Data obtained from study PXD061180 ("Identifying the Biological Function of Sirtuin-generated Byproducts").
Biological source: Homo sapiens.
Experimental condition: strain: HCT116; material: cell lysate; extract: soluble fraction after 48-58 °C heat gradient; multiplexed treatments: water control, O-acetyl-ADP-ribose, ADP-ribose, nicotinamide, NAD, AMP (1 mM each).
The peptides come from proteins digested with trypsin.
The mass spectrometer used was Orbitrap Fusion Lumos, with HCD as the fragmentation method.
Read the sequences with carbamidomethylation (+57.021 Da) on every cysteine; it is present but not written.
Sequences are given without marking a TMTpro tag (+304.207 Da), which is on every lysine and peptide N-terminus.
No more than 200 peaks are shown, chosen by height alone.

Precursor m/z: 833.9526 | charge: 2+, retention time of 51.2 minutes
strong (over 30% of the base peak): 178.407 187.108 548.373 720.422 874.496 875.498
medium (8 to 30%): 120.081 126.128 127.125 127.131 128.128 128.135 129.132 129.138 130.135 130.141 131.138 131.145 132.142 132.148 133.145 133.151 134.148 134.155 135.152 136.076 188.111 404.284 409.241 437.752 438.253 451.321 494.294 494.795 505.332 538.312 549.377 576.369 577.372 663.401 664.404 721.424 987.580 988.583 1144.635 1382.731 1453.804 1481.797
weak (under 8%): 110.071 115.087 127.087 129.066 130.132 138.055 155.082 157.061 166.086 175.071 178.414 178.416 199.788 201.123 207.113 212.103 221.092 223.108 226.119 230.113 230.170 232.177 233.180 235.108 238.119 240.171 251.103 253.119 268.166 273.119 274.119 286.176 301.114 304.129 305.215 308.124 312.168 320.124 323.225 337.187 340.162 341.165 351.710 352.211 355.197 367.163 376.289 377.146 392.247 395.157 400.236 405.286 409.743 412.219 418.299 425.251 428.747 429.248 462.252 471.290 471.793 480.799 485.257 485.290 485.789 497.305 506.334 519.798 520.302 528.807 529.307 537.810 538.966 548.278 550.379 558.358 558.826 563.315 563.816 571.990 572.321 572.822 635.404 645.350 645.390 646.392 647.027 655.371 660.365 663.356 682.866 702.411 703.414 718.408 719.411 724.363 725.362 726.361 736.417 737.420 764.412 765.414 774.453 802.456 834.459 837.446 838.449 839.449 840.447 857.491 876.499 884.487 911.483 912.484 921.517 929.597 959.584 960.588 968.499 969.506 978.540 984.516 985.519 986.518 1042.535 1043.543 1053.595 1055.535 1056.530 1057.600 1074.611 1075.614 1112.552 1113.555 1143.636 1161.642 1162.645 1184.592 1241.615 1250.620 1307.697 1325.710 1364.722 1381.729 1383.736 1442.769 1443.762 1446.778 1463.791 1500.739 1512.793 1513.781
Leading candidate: VTASGPGLSSYGVPA
Confidence: 99%
PTMs: only the fixed ones
Chemical formula: C68[13C]7H120N16[15N]2O24
Calculated monoisotopic mass: 1665.8898 Da
Mass error: +0.5 ppm
Matched intensity: 57%
Bond coverage: 11 of 14
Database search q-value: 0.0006
Protein: Filamin-B (FLNB, O75369)
Protein positions: 1520-1534
Neutral mass: 1665.891 Da
Peak labels:
126.128	tag reporter
127.125	tag reporter
127.131	tag reporter
128.128	tag reporter
128.135	tag reporter
129.132	tag reporter
129.138	tag reporter
130.132	tag reporter
130.135	tag reporter
130.141	tag reporter
131.138	tag reporter
131.145	tag reporter
132.142	tag reporter
132.148	tag reporter
133.145	tag reporter
133.151	tag reporter
134.148	tag reporter
134.155	tag reporter
135.152	tag reporter
136.076	Imm-Y
187.108	y2
188.111	y2 13C
212.103	internal-GPG
268.166	y3-H2O
286.176	y3
305.215	intact tag
308.124	internal-SYG
355.197	internal-PGLS
376.289	a1
395.157	internal-SSYG
404.284	b1
405.286	b1 13C
505.332	b2
506.334	b2 13C
548.373	a3
549.377	a3 13C
550.379	a3 13C2
558.358	b3-H2O
576.369	b3
577.372	b3 13C
635.404	a4
645.390	b4-H2O
646.392	b4-H2O 13C
663.401	b4
664.404	b4 13C
702.411	b5-H2O
703.414	b5-H2O 13C
720.422	b5
721.424	b5 13C
874.496	b7
875.498	b7 13C
876.499	b7 13C2
959.584	a8
960.588	a8 13C
987.580	b8
1074.611	b9
1075.614	b9 13C
1143.636	b10-H2O
1161.642	b10
1162.645	b10 13C
1381.729	b12